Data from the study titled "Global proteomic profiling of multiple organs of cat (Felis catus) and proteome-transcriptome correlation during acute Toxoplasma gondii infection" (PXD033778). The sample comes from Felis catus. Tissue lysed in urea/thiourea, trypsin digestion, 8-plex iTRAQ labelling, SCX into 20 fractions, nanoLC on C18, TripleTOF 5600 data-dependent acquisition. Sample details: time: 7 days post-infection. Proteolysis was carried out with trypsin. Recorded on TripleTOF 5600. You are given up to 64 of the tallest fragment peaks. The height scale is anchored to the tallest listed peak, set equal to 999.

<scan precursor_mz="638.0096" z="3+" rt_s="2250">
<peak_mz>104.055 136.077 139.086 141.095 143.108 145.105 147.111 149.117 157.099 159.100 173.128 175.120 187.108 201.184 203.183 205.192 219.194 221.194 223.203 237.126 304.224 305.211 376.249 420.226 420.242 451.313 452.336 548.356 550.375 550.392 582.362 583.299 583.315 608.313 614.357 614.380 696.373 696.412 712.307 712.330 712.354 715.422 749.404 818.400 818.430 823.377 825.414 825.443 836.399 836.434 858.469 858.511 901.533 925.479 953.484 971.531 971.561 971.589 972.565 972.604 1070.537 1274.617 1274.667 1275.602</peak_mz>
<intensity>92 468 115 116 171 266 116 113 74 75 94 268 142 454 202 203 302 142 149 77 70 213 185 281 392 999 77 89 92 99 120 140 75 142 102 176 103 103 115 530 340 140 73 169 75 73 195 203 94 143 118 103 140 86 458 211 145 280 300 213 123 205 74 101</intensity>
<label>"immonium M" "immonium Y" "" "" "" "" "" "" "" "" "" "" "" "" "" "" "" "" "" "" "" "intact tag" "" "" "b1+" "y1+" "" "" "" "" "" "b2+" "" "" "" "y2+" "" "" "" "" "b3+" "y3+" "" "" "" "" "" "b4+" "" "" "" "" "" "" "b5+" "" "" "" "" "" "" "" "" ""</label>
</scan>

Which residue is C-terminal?
Residue: lysine (K).

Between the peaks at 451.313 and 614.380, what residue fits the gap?
Between the peaks lies a gap of 163.067, matching tyrosine (Y), for which the residue mass is 163.063.

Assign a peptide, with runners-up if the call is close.
[iTRAQ8plex]-DYELQLMTYK[iTRAQ8plex]
Confidence in the match: probable, 90%
Also possible: none close

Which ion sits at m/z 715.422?
Identity of m/z 715.422: y3+ - the last 3 residues (TYK), charge 1+.